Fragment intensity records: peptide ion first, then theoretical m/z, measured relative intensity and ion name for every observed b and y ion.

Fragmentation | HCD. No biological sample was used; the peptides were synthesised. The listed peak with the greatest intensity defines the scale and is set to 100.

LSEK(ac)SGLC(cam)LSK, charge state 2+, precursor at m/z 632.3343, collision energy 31
147.113:18 y1
201.123:14 b2
234.145:21 y2
330.166:1 b3
347.229:9 y3
467.755:16 y8^2+
500.271:6 b4
507.260:22 y4
532.276:7 y9^2+
575.792:23 y10^2+
587.304:2 b5
620.344:6 y5
644.325:3 b6
677.365:40 y6
764.397:100 y7
917.440:3 b8
934.503:43 y8
1063.545:23 y9
1150.577:22 y10

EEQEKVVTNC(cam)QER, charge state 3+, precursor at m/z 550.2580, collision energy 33
175.119:23 y1
259.092:4 b2
296.629:11 y4^2+
304.162:19 y2
404.174:12 y6^2+
432.220:33 y3
567.290:15 y9^2+
592.251:73 y4
631.812:4 y10^2+
644.289:6 b5
695.841:10 y11^2+
706.294:73 y5
743.357:17 b6
807.341:100 y6
906.410:37 y7
1005.478:14 y8

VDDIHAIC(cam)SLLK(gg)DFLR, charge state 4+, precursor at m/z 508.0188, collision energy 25
175.119:5 y1
215.103:9 b2
288.203:5 y2
290.640:3 b5^2+
326.158:2 b6^2+
330.130:3 b3
396.722:13 y5^2+
435.271:8 y3
453.264:14 y6^2+
462.716:1 b8^2+
493.926:3 b12^3+
506.232:3 b9^2+
509.806:2 y7^2+
529.621:5 y12^3+
550.298:28 y4
553.322:1 y8^2+
562.774:2 b10^2+
567.315:8 y13^3+
605.658:26 y14^3+
619.316:2 b11^2+
633.337:6 y9^2+
644.000:100 y15^3+
651.310:2 b6
689.879:3 y10^2+
725.398:3 y11^2+
764.394:2 b7
792.436:22 y5
793.927:3 y12^2+
905.520:11 y6
924.424:1 b8
1011.456:5 b9
1018.604:1 y7
1105.636:1 y8
1124.541:2 b10

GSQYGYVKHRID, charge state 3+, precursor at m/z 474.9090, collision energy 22
145.061:15 b2
270.648:1 y4^2+
273.119:4 b3
384.230:1 y6^2+
436.183:2 b4
465.761:3 y7^2+
494.272:33 y8^2+
540.289:5 y4
575.804:100 y9^2+
639.833:69 y10^2+
668.384:2 y5

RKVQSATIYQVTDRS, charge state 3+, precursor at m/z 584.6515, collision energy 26
106.050:1 y1
239.616:1 y4^2+
262.151:7 y2
289.151:2 y5^2+
300.185:2 b5^2+
335.703:9 b6^2+
353.180:10 y6^2+
377.178:11 y3
384.272:3 b3
386.227:28 b7^2+
434.712:39 y7^2+
442.769:53 b8^2+
478.226:75 y4
491.254:5 y8^2+
512.330:7 b4
524.301:27 b9^2+
541.777:2 y9^2+
577.294:100 y5
588.330:50 b10^2+
599.362:2 b5
637.864:24 b11^2+
670.399:13 b6
705.353:84 y6
745.902:2 b13^2+
771.447:22 b7
868.416:98 y7
884.531:37 b8
981.500:15 y8
1047.595:11 b9
1082.548:11 y9
1153.585:2 y10
1175.653:2 b10

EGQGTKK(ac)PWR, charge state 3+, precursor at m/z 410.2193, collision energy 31
175.119:18 y1
229.629:9 y3^2+
314.682:2 y4^2+
361.198:11 y2
378.729:10 y5^2+
429.253:4 y6^2+
457.764:14 y7^2+
458.251:100 y3
550.304:7 y9^2+
628.357:24 y4
756.452:6 y5
914.521:2 y7

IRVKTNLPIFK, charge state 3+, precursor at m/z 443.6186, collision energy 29
147.113:31 y1
249.182:1 b4^2+
252.663:14 y4^2+
270.192:7 b2
294.181:44 y2
299.705:7 b5^2+
309.205:2 y5^2+
356.727:7 b6^2+
369.261:5 b3
407.265:7 y3
413.269:19 b7^2+
461.795:30 b8^2+
497.356:18 b4
504.318:100 y4
518.337:27 b9^2+
530.332:1 y9^2+
591.872:10 b10^2+
598.404:5 b5
608.382:3 y10^2+
617.402:10 y5
712.446:13 b6
731.445:8 y6
825.531:15 b7
832.493:3 y7
1035.667:2 b9

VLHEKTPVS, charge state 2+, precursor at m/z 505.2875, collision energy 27
106.050:2 y1
213.160:7 b2
302.171:8 y3
350.219:13 b3
399.211:100 y7^2+
403.232:20 b7^2+
452.766:44 b8^2+
455.753:20 y8^2+
479.261:3 b4
531.314:5 y5
607.356:3 b5
660.356:13 y6
708.404:10 b6
797.415:20 y7
904.525:3 b8

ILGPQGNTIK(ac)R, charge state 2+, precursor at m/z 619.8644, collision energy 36
175.119:19 y1
227.175:13 b2
284.197:5 b3
345.224:16 y2
458.309:13 y3
478.270:43 y8^2+
506.780:12 y9^2+
559.356:19 y4
563.322:1 y10^2+
673.399:19 y5
730.421:100 y6
858.479:37 y7
955.532:24 y8
1012.553:85 y9
1125.637:8 y10

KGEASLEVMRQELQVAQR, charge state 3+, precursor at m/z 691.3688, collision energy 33
175.119:30 y1
186.124:7 b2
303.178:3 y2
315.166:7 b3
374.215:5 y3
386.203:4 b4
551.290:3 b10^2+
564.318:1 y9^2+
586.320:3 b6
601.342:7 y5
629.838:5 y10^2+
679.372:19 y11^2+
714.426:7 y6
715.362:3 b7
736.382:3 b13^2+
743.893:14 y12^2+
800.435:19 y13^2+
814.430:3 b8
843.468:3 y7
843.951:32 y14^2+
849.946:3 b15^2+
879.470:38 y15^2+
885.464:1 b16^2+
943.991:24 y16^2+
945.471:4 b9
971.527:5 y8
972.502:100 y17^2+

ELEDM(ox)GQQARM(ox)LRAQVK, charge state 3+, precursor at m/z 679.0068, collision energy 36
147.113:36 y1
243.134:68 b2
246.181:12 y2
372.177:3 b3
445.277:9 y4
509.303:7 y8^2+
544.821:13 y9^2+
601.378:4 y5
608.851:19 y10^2+
672.880:17 y11^2+
701.391:100 y12^2+
714.462:3 y6
774.909:52 y13^2+
832.422:61 y14^2+
896.943:69 y15^2+

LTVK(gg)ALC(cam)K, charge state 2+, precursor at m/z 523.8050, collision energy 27
147.113:18 y1
215.139:43 b2
307.143:30 y2
367.205:5 y5^2+
416.739:71 y6^2+
420.228:16 y3
450.752:1 b7^2+
467.263:40 y7^2+
491.265:46 y4
556.345:11 b4
627.382:9 b5
733.403:78 y5
740.466:11 b6
832.471:100 y6
900.497:12 b7
933.519:41 y7